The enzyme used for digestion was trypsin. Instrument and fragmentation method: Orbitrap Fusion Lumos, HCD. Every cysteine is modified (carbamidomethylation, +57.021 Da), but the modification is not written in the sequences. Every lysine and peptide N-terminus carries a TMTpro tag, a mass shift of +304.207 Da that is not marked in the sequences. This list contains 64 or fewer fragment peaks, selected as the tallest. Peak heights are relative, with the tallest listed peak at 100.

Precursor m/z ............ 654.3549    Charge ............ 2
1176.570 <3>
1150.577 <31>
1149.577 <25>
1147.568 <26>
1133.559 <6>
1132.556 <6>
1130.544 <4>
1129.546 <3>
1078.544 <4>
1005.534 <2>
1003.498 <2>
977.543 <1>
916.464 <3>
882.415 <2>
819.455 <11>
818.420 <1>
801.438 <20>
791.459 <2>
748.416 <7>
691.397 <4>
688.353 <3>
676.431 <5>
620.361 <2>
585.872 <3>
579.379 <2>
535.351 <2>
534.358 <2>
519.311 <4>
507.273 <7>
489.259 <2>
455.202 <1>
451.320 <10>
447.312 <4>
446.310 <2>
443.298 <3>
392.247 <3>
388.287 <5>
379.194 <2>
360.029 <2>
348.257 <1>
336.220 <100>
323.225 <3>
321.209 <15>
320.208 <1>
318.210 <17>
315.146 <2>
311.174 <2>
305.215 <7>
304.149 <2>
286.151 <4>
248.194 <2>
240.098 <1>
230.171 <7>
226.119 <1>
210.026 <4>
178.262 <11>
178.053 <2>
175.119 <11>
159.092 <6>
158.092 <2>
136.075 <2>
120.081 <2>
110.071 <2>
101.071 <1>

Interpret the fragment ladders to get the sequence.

The 2+ precursor at m/z 654.3549 corresponds to a neutral mass of 1306.695 Da.

y ladder, read from the C-terminal end, beginning with water plus a proton (19.018):
y1 175.119: +156.101 = R
y3 489.259: +314.140 = a gap, perhaps Q + W
y? 688.353: +199.094 = a gap, perhaps A + Q
y? 801.438: +113.085 = L/I
y? 916.464: +115.026 = D
From the end of the y ladder to the whole peptide (MH+): 391.24 = S with the terminal +304.21

b series | from N-terminus | start H+ (1.007):
b1 392.247: +391.240 = S with the terminal +304.21
b2 507.273: +115.026 = D
b3 620.361: +113.088 = L/I
b4 691.397: +71.036 = A
b5 748.416: +57.019 = G
b6 819.455: +71.039 = A
b7 1005.534: +186.079 = W
Mass difference, last b ion to MH+ minus H2O: 284.16 = a gap, perhaps Q + R

b 1005.534 plus y 175.119 differs from the neutral mass plus two protons by 128.06 = Q

The peptide assignment is SDIAGAWQR, for which the calculated mass is 1306.695 Da. The steps do not tell L from I, so the letters chosen there are not shown by the ladders.

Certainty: 99%
Explained peaks: 101.071 [imm(Q)]; 158.092 [y1-NH3]; 159.092 [imm(W)]; 175.119 [y1]; 286.151 [y2-NH3]; 305.215 [whole tag]; 392.247 [b1]; 489.259 [y3]; 507.273 [b2]; 620.361 [b3]; 688.353 [y6]; 691.397 [b4]; 748.416 [b5]; 791.459 [a6]; 801.438 [y7]; 819.455 [b6]; 916.464 [y8]; 977.543 [a7]; 1005.534 [b7]